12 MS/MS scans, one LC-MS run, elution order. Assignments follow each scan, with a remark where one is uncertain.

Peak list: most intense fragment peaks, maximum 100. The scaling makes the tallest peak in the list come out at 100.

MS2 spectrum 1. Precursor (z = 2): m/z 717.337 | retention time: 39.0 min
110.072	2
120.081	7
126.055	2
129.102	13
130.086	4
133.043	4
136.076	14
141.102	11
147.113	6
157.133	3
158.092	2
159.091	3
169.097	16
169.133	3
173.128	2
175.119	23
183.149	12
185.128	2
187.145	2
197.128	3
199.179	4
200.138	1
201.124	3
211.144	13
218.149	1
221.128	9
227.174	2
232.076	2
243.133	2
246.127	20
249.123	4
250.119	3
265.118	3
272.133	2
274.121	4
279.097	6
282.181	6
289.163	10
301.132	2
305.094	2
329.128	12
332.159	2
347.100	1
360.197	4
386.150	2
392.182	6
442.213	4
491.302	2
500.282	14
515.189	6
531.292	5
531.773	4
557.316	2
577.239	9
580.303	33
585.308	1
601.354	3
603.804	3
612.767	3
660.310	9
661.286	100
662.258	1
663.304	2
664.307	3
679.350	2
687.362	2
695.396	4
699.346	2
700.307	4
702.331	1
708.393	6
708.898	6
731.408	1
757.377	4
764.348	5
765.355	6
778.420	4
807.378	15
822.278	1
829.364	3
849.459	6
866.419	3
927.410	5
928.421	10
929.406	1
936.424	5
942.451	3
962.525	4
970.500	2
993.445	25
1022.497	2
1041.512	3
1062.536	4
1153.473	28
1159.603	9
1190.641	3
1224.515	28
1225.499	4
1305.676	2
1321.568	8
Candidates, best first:
- YDLLYTSTDQGR via the M+2 peak (confidence 65%)
Peak annotations:
  175.119 y(1)
  360.197 y(3)
  663.304 y(6)
  332.159 y(6)^2
  764.348 y(7)
  927.410 y(8)
  279.097 b(2)
  392.182 b(3)
  158.092 y(1)-17
  1022.497 y(9)-18
  136.076 immonium Y
  664.307 y(6) isotope
  765.355 y(7) isotope
  928.421 y(8) isotope

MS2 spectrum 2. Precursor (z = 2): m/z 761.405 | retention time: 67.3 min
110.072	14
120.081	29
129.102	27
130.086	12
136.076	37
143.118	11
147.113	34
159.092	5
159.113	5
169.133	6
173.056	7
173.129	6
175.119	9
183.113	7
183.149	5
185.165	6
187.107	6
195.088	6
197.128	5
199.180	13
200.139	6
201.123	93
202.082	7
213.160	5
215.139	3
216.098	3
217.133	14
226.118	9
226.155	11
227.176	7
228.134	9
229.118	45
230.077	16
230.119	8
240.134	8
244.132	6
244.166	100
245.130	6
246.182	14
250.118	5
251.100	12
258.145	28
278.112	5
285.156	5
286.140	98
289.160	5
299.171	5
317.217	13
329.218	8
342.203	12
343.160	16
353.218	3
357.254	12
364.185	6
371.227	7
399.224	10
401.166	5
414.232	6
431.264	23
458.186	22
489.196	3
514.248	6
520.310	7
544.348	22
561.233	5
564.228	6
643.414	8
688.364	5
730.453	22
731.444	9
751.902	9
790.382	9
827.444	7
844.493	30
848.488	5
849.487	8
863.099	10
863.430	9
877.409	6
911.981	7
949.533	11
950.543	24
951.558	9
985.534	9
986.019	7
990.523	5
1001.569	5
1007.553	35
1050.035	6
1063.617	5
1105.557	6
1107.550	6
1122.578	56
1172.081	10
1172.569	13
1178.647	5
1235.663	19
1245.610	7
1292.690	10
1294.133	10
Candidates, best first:
- GDILDYNSVLNAVK via the M+1 peak (confidence 99%)
PTMs: none
Formula: C67H109N17O23
Calculated monoisotopic mass: 1519.7882 Da
Backbone bonds with an ion: 12 of 13
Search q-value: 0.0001
Peak annotations:
  147.113 y(1)
  246.182 y(2)
  317.217 y(3)
  431.264 y(4)
  544.348 y(5)
  643.414 y(6)
  730.453 y(7)
  844.493 y(8)
  1007.553 y(9)
  1122.578 y(10)
  1235.663 y(11)
  173.056 b(2)
  286.140 b(3)
  399.224 b(4)
  514.248 b(5)
  129.102 y(1)-18
  130.086 y(1)-17
  414.232 y(4)-17
  990.523 y(9)-17
  1105.557 y(10)-17
  258.145 a(3)
  371.227 a(4)
  751.902 precursor-18^2
  285.156 int(NAV)
  299.171 int(LNA)
  342.203 int(DIL)
  136.076 immonium Y

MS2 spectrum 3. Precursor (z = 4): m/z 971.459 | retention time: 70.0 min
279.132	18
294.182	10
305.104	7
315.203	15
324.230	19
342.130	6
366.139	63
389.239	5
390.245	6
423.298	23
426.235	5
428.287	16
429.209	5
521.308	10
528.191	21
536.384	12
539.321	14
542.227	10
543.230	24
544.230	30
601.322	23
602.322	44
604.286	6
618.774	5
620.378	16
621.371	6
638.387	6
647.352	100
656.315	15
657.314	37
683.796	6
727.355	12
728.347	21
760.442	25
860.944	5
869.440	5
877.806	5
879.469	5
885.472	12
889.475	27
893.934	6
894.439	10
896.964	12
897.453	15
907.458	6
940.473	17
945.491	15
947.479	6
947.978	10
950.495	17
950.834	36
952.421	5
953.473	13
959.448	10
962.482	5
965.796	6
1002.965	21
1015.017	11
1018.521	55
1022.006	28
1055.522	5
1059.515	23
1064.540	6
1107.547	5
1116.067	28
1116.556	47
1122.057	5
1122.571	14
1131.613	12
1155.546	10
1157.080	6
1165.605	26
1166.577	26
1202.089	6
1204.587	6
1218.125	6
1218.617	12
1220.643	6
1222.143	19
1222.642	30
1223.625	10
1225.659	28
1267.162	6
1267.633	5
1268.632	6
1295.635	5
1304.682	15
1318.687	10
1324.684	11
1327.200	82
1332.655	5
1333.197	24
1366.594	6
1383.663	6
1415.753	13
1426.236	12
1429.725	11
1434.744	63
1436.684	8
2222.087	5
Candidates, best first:
- C[Carbamidomethyl]VDLHPTEPWMLC[Carbamidomethyl]SLYSGNINVWNHENQQLVK via the M+1 peak (confidence 85%)
PTMs: carbamidomethylation on C1 and carbamidomethylation on C13
Formula: C171H257N47O51S3
Calculated monoisotopic mass: 3880.8124 Da
Backbone bonds with an ion: 8 of 31
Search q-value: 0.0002
Peak annotations:
  1295.635 y(10)
  896.964 y(15)^2
  940.473 y(16)^2
  1022.006 y(17)^2
  1122.057 y(19)^2
  1202.089 y(20)^2
  952.421 b(8)
  1366.594 b(11)
  683.796 b(11)^2

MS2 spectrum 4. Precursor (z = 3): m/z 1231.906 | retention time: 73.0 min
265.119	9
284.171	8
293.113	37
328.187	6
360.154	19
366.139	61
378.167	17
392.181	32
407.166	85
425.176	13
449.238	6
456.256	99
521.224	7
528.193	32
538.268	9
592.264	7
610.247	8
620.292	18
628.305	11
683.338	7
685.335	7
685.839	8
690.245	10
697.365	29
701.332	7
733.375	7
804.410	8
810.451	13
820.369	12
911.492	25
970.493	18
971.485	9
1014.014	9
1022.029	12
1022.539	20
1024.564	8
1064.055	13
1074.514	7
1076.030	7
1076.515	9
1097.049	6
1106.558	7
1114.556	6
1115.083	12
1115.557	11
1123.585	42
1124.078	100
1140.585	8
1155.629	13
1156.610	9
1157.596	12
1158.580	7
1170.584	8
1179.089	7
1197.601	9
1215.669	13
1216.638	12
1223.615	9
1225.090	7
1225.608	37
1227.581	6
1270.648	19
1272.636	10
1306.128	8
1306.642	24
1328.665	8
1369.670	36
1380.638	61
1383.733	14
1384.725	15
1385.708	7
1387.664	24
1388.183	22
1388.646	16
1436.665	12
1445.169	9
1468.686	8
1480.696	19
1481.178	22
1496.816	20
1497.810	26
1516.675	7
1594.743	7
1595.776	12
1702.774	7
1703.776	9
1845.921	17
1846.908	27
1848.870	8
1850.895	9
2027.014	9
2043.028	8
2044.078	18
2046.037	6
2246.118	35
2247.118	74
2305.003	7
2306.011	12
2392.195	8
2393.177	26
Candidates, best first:
- YEVIDIAEPGAEEAKDFMQNNSTGLGATIGDPSPR via the M+1 peak (confidence 90%)
PTMs: none
Formula: C158H246N42O58S
Calculated monoisotopic mass: 3691.7312 Da
Backbone bonds with an ion: 10 of 34
Peak annotations:
  456.256 y(4)
  628.305 y(6)
  970.493 y(10)
  1380.638 y(27)^2
  1445.169 y(28)^2
  1480.696 y(29)^2
  1594.743 y(31)^2
  293.113 b(2)
  392.181 b(3)
  620.292 b(5)
  733.375 b(6)
  804.410 b(7)
  1436.665 y(28)-17^2
  1702.774 b(33)-17^2
  265.119 a(2)
  328.187 int(VID)
  360.154 int(NSTG)

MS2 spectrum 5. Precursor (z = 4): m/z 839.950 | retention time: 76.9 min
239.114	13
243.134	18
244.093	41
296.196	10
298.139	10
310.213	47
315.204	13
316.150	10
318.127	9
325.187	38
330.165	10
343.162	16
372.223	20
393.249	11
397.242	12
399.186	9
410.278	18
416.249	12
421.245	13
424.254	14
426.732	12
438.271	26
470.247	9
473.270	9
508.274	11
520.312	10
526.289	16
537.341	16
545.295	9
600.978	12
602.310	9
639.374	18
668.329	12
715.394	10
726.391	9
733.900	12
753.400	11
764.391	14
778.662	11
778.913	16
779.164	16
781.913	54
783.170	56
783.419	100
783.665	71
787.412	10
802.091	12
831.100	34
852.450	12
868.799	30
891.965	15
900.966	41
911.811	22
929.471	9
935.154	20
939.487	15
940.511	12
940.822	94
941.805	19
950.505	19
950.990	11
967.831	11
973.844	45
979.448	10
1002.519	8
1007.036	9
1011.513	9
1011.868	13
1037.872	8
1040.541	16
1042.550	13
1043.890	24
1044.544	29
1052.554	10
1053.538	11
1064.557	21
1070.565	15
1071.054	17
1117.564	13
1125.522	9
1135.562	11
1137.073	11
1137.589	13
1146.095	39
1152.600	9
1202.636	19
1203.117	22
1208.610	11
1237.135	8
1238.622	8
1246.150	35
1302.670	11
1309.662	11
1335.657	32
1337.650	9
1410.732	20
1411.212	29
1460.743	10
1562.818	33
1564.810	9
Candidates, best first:
- INPLVSELSLYDLVHTPGVAADLSHIE[Carbamidomethyl]TPAK (confidence 40%)
- INPLVSELSLYDLVHTPGVAADLSH[Carbamidomethyl]IETPAK (confidence 30%)
Peak annotations for the first candidate:
  315.204 y(3)
  416.249 y(4)
  602.310 y(5)
  715.394 y(6)
  852.450 y(7)
  426.732 y(7)^2
  939.487 y(8)
  470.247 y(8)^2
  1052.554 y(9)
  1238.622 y(11)
  1309.662 y(12)
  1562.818 y(15)
  781.913 y(15)^2
  900.966 y(17)^2
  600.978 y(17)^3
  950.505 y(18)^2
  1007.036 y(19)^2
  1064.557 y(20)^2
  1146.095 y(21)^2
  764.391 y(21)^3
  1202.636 y(22)^2
  802.091 y(22)^3
  1246.150 y(23)^2
  831.100 y(23)^3
  1302.670 y(24)^2
  868.799 y(24)^3
  911.811 y(25)^3
  1410.732 y(26)^2
  940.822 y(26)^3
  973.844 y(27)^3
  1043.890 y(29)^3
  783.170 y(29)^4
  325.187 b(3)
  438.271 b(4)
  537.341 b(5)
  753.400 b(7)
  891.965 y(17)-18^2
  1137.073 y(21)-18^2
  1137.589 y(21)-17^2
  1237.135 y(23)-18^2
  421.245 b(4)-17
  520.312 b(5)-17
  410.278 a(4)
  239.114 int(HT)
  243.134 int(EL)
  298.139 int(VSE-18)
  310.213 int(PLV)
  316.150 int(VSE)
  330.165 int(SEL)
  397.242 int(PLVS)
  424.254 int(NPLV)
  526.289 int(PLVSE)
  639.374 int(PLVSEL)
  783.419 y(29)^4 isotope
  783.665 y(29)^4 2nd isotope

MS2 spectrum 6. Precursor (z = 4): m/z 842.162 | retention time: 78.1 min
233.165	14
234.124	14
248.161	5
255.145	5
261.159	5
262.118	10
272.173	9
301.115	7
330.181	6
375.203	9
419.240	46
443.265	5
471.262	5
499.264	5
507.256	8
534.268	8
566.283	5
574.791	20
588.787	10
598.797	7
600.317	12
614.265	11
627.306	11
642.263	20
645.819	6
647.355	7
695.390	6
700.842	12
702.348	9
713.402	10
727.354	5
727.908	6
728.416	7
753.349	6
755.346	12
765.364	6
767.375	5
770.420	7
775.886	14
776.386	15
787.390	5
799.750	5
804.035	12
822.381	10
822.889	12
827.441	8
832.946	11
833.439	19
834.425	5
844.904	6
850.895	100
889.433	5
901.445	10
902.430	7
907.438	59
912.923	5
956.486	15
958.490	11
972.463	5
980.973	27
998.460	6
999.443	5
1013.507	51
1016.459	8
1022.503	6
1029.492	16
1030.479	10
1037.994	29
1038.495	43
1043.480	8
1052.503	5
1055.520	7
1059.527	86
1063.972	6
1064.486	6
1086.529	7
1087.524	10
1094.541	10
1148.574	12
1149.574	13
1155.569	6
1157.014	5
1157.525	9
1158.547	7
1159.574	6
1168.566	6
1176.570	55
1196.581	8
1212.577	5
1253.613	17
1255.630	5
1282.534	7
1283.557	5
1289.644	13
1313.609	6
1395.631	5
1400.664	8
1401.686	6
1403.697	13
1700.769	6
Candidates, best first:
- FITHTLGGEGYLNFIGNEFGHPEWLDFPR via the M+2 peak (confidence 99%)
PTMs: none
Formula: C159H219N39O43
Calculated monoisotopic mass: 3362.6149 Da
Backbone bonds with an ion: 24 of 28
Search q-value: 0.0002
Peak annotations:
  272.173 y(2)
  419.240 y(3)
  534.268 y(4)
  647.355 y(5)
  833.439 y(6)
  1059.527 y(8)
  1196.581 y(9)
  598.797 y(9)^2
  1253.613 y(10)
  627.306 y(10)^2
  1400.664 y(11)
  700.842 y(11)^2
  765.364 y(12)^2
  822.381 y(13)^2
  1700.769 y(14)
  850.895 y(14)^2
  907.438 y(15)^2
  980.973 y(16)^2
  1037.994 y(17)^2
  1094.541 y(18)^2
  261.159 b(2)
  499.264 b(4)
  600.317 b(5)
  713.402 b(6)
  770.420 b(7)
  827.441 b(8)
  956.486 b(9)
  1013.507 b(10)
  507.256 b(10)^2
  1176.570 b(11)
  588.787 b(11)^2
  1289.644 b(12)
  1403.697 b(13)
  702.348 b(13)^2
  775.886 b(14)^2
  255.145 y(2)-17
  972.463 y(16)-17^2
  1029.492 y(17)-17^2
  695.390 b(6)-18
  1158.547 b(11)-18
  767.375 b(14)-17^2
  233.165 a(2)
  1148.574 a(11)
  234.124 int(NF-28)
  262.118 int(NF)
  301.115 int(GNE)
  375.203 int(LNF)
  776.386 b(14)^2 isotope
  822.889 y(13)^2 isotope
  1038.495 y(17)^2 isotope
  1149.574 a(11) isotope

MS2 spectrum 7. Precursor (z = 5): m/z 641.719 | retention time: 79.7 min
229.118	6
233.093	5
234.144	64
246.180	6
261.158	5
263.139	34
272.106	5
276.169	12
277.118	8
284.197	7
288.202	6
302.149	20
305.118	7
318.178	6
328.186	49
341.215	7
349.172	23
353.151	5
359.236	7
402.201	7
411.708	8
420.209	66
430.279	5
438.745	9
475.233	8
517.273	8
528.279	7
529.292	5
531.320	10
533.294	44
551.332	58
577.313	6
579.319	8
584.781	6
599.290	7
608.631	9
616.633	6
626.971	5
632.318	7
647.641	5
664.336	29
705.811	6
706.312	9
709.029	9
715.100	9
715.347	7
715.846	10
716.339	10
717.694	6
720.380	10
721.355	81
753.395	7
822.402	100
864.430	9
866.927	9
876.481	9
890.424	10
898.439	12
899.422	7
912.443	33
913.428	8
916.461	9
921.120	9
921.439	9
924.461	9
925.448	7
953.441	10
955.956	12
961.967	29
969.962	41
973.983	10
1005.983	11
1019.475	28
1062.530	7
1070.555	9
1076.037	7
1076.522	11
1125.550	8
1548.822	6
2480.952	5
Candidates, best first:
- LVDPSTITHLFQLTEHTGC[Carbamidomethyl]VMTGMIADSK via the M+2 peak (confidence 90%)
PTMs: carbamidomethylation on C19
Formula: C138H224N36O45S3
Calculated monoisotopic mass: 3201.5508 Da
Backbone bonds with an ion: 11 of 28
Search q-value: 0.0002
Peak annotations:
  234.144 y(2)
  349.172 y(3)
  420.209 y(4)
  533.294 y(5)
  664.336 y(6)
  721.355 y(7)
  822.402 y(8)
  411.708 y(8)^2
  953.441 y(9)
  328.186 b(3)
  1076.037 b(19)^2
  717.694 b(19)^3
  1125.550 b(20)^2
  1019.475 b(28)^3
  402.201 y(4)-18
  1548.822 b(14)-18
  233.093 int(MT)
  261.158 int(LF)

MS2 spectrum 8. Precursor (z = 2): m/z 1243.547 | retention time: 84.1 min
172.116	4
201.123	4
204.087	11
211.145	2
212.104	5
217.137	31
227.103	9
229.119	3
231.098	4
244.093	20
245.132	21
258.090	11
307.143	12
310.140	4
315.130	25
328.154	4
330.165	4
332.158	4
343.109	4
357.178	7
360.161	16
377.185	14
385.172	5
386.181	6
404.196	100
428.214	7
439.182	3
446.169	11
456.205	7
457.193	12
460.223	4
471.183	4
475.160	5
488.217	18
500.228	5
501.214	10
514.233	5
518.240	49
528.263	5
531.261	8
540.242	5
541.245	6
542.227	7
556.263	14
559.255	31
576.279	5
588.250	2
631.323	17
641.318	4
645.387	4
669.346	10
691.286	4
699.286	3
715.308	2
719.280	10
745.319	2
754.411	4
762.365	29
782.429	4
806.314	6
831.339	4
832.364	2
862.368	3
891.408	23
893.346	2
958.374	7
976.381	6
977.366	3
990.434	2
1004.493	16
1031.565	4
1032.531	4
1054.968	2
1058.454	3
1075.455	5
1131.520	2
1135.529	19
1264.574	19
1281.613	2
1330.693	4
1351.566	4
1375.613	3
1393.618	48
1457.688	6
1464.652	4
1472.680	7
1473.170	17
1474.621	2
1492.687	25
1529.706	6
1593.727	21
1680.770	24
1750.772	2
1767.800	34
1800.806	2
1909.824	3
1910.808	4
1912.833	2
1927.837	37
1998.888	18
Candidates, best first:
- MIDQAC[Carbamidomethyl]SSTVEEMLEMLNPC[Carbamidomethyl]K (confidence 99%)
PTMs: carbamidomethylation on C6 and carbamidomethylation on C20
Formula: C100H168N26O37S5
Calculated monoisotopic mass: 2485.0667 Da
Backbone bonds with an ion: 18 of 20
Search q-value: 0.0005
Peak annotations:
  307.143 y(2)
  404.196 y(3)
  518.240 y(4)
  631.323 y(5)
  762.365 y(6)
  891.408 y(7)
  1004.493 y(8)
  1135.529 y(9)
  1264.574 y(10)
  1393.618 y(11)
  1492.687 y(12)
  1593.727 y(13)
  1680.770 y(14)
  1767.800 y(15)
  1927.837 y(16)
  245.132 b(2)
  360.161 b(3)
  488.217 b(4)
  559.255 b(5)
  719.280 b(6)
  806.314 b(7)
  893.346 b(8)
  500.228 y(4)-18
  501.214 y(4)-17
  1375.613 y(11)-18
  1750.772 y(15)-17
  1909.824 y(16)-18
  1910.808 y(16)-17
  1054.968 y(18)-18^2
  541.245 b(5)-18
  542.227 b(5)-17
  976.381 b(9)-18
  977.366 b(9)-17
  1075.455 b(10)-18
  217.137 a(2)
  460.223 a(4)
  531.261 a(5)
  691.286 a(6)
  201.123 int(TV)
  212.104 int(NP)
  229.119 int(ID)
  244.093 int(DQ)
  258.090 int(PC[Carbamidomethyl])
  315.130 int(DQA)
  330.165 int(TVE)
  357.178 int(IDQ)
  428.214 int(IDQA)
  475.160 int(DQAC[Carbamidomethyl])

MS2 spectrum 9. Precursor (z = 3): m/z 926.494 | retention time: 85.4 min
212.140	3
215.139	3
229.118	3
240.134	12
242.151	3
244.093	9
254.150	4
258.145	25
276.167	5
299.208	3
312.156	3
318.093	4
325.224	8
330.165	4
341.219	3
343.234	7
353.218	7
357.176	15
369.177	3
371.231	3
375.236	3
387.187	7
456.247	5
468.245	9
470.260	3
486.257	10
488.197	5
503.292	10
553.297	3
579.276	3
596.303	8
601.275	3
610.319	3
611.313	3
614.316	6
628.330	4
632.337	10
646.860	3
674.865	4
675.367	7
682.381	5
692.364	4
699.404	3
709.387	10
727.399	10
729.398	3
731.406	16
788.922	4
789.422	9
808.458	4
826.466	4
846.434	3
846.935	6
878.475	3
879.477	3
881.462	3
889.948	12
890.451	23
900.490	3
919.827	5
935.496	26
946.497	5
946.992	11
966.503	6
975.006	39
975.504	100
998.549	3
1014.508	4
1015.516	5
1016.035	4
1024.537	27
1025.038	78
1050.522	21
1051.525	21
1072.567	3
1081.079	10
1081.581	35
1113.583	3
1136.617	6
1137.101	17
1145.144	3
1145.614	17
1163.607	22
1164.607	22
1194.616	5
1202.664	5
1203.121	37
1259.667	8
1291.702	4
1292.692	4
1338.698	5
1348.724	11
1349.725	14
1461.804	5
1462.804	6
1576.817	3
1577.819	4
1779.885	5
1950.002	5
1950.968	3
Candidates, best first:
- VGTLDQLVGLSDDLGKLDGFVEQVTR via the M+3 peak (confidence 99%)
PTMs: none
Formula: C121H200N32O42
Calculated monoisotopic mass: 2773.4498 Da
Backbone bonds with an ion: 22 of 25
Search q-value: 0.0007
Peak annotations:
  276.167 y(2)
  375.236 y(3)
  503.292 y(4)
  632.337 y(5)
  731.406 y(6)
  878.475 y(7)
  935.496 y(8)
  1050.522 y(9)
  1163.607 y(10)
  1291.702 y(11)
  1348.724 y(12)
  674.865 y(12)^2
  1461.804 y(13)
  788.922 y(14)^2
  846.434 y(15)^2
  889.948 y(16)^2
  946.497 y(17)^2
  975.006 y(18)^2
  1024.537 y(19)^2
  1081.079 y(20)^2
  258.145 b(3)
  371.231 b(4)
  486.257 b(5)
  614.316 b(6)
  727.399 b(7)
  826.466 b(8)
  1072.567 y(20)-17^2
  240.134 b(3)-18
  353.218 b(4)-18
  596.303 b(6)-18
  709.387 b(7)-18
  808.458 b(8)-18
  343.234 a(4)
  699.404 a(7)
  215.139 int(TL)
  229.118 int(LD)
  242.151 int(QL)
  244.093 int(DQ)
  299.208 int(LGK)
  312.156 int(TLD-18)
  318.093 int(SDD)
  330.165 int(TLD)
  341.219 int(QLV)
  357.176 int(LDQ)
  387.187 int(GTLD)
  456.247 int(DQLV)
  470.260 int(LDQL)
  675.367 y(12)^2 isotope
  789.422 y(14)^2 isotope
  846.935 y(15)^2 isotope
  879.477 y(7) isotope
  890.451 y(16)^2 isotope
  946.992 y(17)^2 isotope
  975.504 y(18)^2 isotope
  1025.038 y(19)^2 isotope
  1051.525 y(9) isotope
  1081.581 y(20)^2 isotope
  1164.607 y(10) isotope
  1349.725 y(12) isotope
  1462.804 y(13) isotope

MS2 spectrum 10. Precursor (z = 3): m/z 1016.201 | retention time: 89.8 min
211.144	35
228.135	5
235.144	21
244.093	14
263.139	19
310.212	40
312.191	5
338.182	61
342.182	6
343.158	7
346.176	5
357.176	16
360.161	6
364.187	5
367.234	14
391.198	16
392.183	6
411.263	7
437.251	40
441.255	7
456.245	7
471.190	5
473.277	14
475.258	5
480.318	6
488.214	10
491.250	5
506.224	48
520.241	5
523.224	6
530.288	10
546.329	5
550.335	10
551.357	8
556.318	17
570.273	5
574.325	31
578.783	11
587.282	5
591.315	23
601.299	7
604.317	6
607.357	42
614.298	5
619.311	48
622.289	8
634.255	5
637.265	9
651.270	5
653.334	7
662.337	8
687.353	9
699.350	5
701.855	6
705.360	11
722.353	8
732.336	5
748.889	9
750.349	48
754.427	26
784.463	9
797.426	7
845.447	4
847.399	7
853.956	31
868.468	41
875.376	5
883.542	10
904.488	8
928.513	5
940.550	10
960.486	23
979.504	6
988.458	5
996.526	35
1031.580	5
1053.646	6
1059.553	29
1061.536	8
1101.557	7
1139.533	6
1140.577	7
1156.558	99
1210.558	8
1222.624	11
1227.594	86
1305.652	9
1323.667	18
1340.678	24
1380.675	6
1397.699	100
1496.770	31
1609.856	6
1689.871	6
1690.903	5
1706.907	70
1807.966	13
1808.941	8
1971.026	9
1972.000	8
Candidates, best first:
- YVQDIMPIVYTP[Oxidation]IVGLAC[Carbamidomethyl]QNFGLVYR via the M+1 peak (confidence 90%)
PTMs: oxidation on P12 and carbamidomethylation on C18
Formula: C141H217N33O38S2
Calculated monoisotopic mass: 3044.5504 Da
Backbone bonds with an ion: 23 of 25
Peak annotations:
  338.182 y(2)
  437.251 y(3)
  550.335 y(4)
  607.357 y(5)
  754.427 y(6)
  868.468 y(7)
  996.526 y(8)
  1156.558 y(9)
  578.783 y(9)^2
  1227.594 y(10)
  614.298 y(10)^2
  1340.678 y(11)
  1397.699 y(12)
  699.350 y(12)^2
  1496.770 y(13)
  748.889 y(13)^2
  1609.856 y(14)
  263.139 b(2)
  391.198 b(3)
  506.224 b(4)
  619.311 b(5)
  750.349 b(6)
  847.399 b(7)
  960.486 b(8)
  1059.553 b(9)
  1222.624 b(10)
  1323.667 b(11)
  979.504 y(8)-17
  1139.533 y(9)-17
  570.273 y(9)-17^2
  1210.558 y(10)-17
  1380.675 y(12)-17
  488.214 b(4)-18
  601.299 b(5)-18
  732.336 b(6)-18
  1305.652 b(11)-18
  235.144 a(2)
  591.315 a(5)
  722.353 a(6)
  211.144 int(PI)
  228.135 int(VQ)
  244.093 int(QD)
  310.212 int(PIV)
  342.182 int(IMP)
  346.176 int(VYT-18)
  357.176 int(QDI)
  360.161 int(DIM)
  364.187 int(VYT)
  441.255 int(MPIV)
  456.245 int(VQDI)
  473.277 int(PIVY)
  491.250 int(YTP[Oxidation]I)
  574.325 int(PIVYT)

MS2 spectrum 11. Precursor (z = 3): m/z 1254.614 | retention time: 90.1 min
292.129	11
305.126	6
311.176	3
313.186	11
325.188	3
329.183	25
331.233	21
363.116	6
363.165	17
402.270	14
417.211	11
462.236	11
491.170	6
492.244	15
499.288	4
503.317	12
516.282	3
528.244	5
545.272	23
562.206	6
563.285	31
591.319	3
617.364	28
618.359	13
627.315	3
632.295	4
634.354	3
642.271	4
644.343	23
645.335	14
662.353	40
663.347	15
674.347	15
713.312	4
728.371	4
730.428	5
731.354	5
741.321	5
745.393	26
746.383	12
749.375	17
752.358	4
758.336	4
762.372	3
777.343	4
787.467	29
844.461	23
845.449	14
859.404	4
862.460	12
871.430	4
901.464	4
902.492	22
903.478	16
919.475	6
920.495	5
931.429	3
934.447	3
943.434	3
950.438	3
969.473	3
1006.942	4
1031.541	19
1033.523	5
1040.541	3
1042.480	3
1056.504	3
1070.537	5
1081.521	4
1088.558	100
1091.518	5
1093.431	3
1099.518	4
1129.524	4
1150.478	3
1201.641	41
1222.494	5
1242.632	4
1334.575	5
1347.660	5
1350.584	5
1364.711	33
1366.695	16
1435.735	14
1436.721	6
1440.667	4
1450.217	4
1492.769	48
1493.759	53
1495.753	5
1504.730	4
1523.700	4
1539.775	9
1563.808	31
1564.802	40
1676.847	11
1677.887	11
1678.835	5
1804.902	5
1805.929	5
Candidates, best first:
- TVQYAVSLGGDTDTIAC[Carbamidomethyl]MAGAIAGAYLGEDGINTALAK via the M+3 peak (confidence 99%)
PTMs: carbamidomethylation on C17
Formula: C161H260N42O57S2
Calculated monoisotopic mass: 3757.8179 Da
Backbone bonds with an ion: 21 of 37
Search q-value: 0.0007
Peak annotations:
  331.233 y(3)
  402.270 y(4)
  503.317 y(5)
  617.364 y(6)
  787.467 y(8)
  902.492 y(9)
  1031.541 y(10)
  516.282 y(10)^2
  1088.558 y(11)
  1201.641 y(12)
  1364.711 y(13)
  1435.735 y(14)
  1492.769 y(15)
  1563.808 y(16)
  329.183 b(3)
  492.244 b(4)
  563.285 b(5)
  662.353 b(6)
  749.375 b(7)
  862.460 b(8)
  919.475 b(9)
  1091.518 b(11)
  1070.537 y(11)-18
  1347.660 y(13)-17
  674.347 y(13)-17^2
  1440.667 y(30)-17^2
  311.176 b(3)-18
  545.272 b(5)-18
  644.343 b(6)-18
  645.335 b(6)-17
  844.461 b(8)-18
  845.449 b(8)-17
  901.464 b(9)-18
  1504.730 b(15)-17
  634.354 a(6)
  292.129 int(QY)
  313.186 int(AGAI)
  363.116 int(AC[Carbamidomethyl]M)
  363.165 int(QYA)
  462.236 int(VQYA)
  1564.802 y(16) isotope

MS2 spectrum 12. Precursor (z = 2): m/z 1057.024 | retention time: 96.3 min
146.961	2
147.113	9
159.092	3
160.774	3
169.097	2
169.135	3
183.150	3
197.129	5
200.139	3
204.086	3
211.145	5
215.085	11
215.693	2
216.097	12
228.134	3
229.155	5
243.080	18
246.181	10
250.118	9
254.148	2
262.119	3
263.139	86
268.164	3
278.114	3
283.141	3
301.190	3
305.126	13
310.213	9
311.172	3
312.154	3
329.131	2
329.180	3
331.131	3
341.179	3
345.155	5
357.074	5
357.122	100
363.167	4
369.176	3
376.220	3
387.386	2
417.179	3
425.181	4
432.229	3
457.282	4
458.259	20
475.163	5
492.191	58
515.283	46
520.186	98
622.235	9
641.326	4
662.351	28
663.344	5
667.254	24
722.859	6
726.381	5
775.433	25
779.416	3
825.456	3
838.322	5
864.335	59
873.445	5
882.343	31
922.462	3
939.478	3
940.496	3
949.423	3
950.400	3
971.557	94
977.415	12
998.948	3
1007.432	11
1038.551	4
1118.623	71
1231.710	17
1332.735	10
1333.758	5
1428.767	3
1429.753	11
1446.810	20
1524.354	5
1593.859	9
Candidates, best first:
- C[Pyro-carbamidomethyl]VNYFNTLFPVLFGPDVK (confidence 75%)
Peak annotations:
  147.113 y(1)
  246.181 y(2)
  458.259 y(4)
  515.283 y(5)
  662.351 y(6)
  775.433 y(7)
  971.557 y(9)
  1118.623 y(10)
  1231.710 y(11)
  1446.810 y(13)
  1593.859 y(14)
  243.080 b(2)
  357.122 b(3)
  520.186 b(4)
  667.254 b(5)
  882.343 b(7)
  229.155 y(2)-17
  864.335 b(7)-18
  977.415 b(8)-18
  215.085 a(2)
  329.131 a(3)
  492.191 a(4)
  169.135 int(PV-28)
  197.129 int(PV)
  216.097 int(NT)
  250.118 int(NY-28)
  262.119 int(FN)
  278.114 int(NY)
  310.213 int(PVL)
  311.172 int(NTL-18)
  312.154 int(PDV)
  329.180 int(NTL)
  345.155 int(FNT-18)
  363.167 int(FNT)
  369.176 int(GPDV)
  417.179 int(FGPD)
  425.181 int(NYF)
  457.282 int(LFPV)

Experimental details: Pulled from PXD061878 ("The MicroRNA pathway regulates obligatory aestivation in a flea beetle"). Source species: Psylliodes chrysocephalus. Conditions of this sample: material: whole body, adult females (pool of 4). Enzymatic digestion was performed using trypsin. Setup: Q Exactive, HCD.